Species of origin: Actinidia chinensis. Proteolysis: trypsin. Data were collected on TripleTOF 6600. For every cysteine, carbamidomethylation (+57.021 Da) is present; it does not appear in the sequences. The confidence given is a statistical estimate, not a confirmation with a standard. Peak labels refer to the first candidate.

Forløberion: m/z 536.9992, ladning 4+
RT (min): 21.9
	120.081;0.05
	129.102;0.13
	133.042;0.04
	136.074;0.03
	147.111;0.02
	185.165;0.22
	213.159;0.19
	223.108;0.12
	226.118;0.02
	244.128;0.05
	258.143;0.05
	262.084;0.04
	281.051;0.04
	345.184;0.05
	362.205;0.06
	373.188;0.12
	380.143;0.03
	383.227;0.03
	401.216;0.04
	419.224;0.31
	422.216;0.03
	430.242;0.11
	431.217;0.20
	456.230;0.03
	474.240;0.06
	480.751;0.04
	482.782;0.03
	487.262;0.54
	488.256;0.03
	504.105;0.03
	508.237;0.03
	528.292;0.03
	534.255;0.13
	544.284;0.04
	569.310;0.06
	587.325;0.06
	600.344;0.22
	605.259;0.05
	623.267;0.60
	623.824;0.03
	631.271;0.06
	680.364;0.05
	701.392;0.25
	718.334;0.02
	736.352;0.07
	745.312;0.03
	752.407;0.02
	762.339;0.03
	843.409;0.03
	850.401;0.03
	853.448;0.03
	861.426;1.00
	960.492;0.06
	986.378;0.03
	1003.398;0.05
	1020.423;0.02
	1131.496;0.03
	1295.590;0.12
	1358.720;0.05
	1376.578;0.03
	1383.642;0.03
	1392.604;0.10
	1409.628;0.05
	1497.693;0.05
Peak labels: y1 147.11 | y3 362.21 | y4 419.22 | y5 534.26 | y7 762.34 | y9 1020.42 | y11 1295.59 | y12 1409.63 | b2 244.13 | b3 345.18 | b4 508.24 | b5 623.27 | b6 736.35 | b7 850.40 | b11 1383.64 | b12 1497.69 | y1-H2O 129.10 | y2-NH3 258.14 | y4-H2O 401.22 | y6-NH3 631.27 | y7-NH3 745.31 | y9-NH3 1003.40 | y10-NH3 1131.50 | y12-NH3 1392.60 | b2-H2O 226.12 | b5-H2O 605.26 | b6-H2O 718.33 | internal TYD 380.14 | F immonium 120.08 | Y immonium 136.07
Likeliest peptide: DKTYDLNFKEENNDGSQK, 99%
Chemical formula: C90H137N25O36; Calculated monoisotopic mass: 2143.9658 Da; Precursor error: +0.9 ppm; Explained intensity: 38%; Bonds covered: 13 of 17; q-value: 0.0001; Stretches of unproven order: D1-K2, F8-K9, S16-Q17